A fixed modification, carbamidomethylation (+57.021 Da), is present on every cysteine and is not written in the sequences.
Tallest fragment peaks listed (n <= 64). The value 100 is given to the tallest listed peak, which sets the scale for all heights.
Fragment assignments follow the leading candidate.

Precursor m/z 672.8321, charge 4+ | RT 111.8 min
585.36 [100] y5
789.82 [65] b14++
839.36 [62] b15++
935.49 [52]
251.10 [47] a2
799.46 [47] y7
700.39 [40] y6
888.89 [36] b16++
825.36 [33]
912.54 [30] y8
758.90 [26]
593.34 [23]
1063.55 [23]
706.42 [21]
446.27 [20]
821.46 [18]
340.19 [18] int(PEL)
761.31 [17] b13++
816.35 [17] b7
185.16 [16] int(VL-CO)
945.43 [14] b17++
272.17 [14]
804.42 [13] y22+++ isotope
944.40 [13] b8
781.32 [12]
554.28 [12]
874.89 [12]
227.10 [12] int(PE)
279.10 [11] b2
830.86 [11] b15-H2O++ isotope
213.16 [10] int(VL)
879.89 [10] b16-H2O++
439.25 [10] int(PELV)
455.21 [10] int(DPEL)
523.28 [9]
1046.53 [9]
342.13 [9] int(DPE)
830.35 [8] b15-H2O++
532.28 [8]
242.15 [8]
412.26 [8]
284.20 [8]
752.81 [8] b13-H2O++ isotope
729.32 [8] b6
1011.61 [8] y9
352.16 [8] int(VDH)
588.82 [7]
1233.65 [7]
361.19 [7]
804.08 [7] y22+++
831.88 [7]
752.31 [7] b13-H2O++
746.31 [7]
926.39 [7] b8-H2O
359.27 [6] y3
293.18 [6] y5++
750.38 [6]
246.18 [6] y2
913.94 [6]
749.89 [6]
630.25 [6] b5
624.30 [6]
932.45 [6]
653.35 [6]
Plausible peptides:
1) DYVDHVSQVEPVDGVVLVDPELVK + a calcium ion in place of two protons (+37.947 Da) (site open) (prob. 0.90)
Neutral mass: 2687.299 Da

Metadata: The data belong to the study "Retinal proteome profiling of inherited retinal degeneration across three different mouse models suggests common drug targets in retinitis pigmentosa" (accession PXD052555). Sample source (organism): Mus musculus. Retinal proteomes of inherited retinal degeneration mouse models were compared with age- and sex-matched wild-type mice to find shared disease pathways and possible drug targets in retinitis pigmentosa. This set holds the rd10 cohort reared in darkness to postnatal day 28, then moved to cyclic light and sampled at postnatal day 38, with 6 rd10 and 6 wild-type retinas analysed by data-dependent acquisition. The sample: material: retina; genotype: wild type; health: healthy; time: postnatal day 38; setting: dark rearing to postnatal day 28, then cyclic light rearing for 9 days; sex: male. Digest: trypsin. Spectra were recorded on Q Exactive using HCD fragmentation.